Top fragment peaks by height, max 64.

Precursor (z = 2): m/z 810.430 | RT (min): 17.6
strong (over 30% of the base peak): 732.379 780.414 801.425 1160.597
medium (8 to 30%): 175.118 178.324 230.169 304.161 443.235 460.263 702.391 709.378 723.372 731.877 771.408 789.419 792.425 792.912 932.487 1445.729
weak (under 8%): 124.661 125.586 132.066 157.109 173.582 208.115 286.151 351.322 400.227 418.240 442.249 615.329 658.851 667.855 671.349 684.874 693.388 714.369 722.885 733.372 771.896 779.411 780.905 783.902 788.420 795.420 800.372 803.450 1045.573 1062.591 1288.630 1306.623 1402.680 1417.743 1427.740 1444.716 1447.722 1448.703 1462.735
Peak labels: 157.109 is y1-H2O, 175.118 is y1, 230.169 is tag ion, 286.151 is y2-H2O, 304.161 is y2, 442.249 is y3-H2O, 443.235 is y3-NH3, 460.263 is y3, 658.851 is b9++, 671.349 is y5-NH3, 693.388 is y9-H2O++, 702.391 is y9++, 714.369 is b10-H2O++, 723.372 is b10++, 801.425 is precursor-H2O++, 803.450 is b5, 932.487 is b6, 1045.573 is b7, 1160.597 is b8, 1417.743 is a10, 1427.740 is b10-H2O, 1445.729 is b10
Suggested sequence: SEQTK[TMT6plex]EIDRER (high)
Modified residues: a TMT 6/10/11-plex tag on K5
Formula: C63[13C]4H115N20[15N]O25
Theoretical neutral mass: 1618.8478 Da
Bonds covered: 7 of 10
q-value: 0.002
Taxon: Homo sapiens
Order not fixed by the main ion series: S1-E2, Q3-K5

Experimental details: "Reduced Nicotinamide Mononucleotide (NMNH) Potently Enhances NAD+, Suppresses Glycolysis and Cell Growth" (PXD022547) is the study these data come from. Species of origin: Homo sapiens. The sample: material: cultured cells. Digestion protease: trypsin. MS2 spectra: HCD, acquired on Orbitrap Fusion Lumos.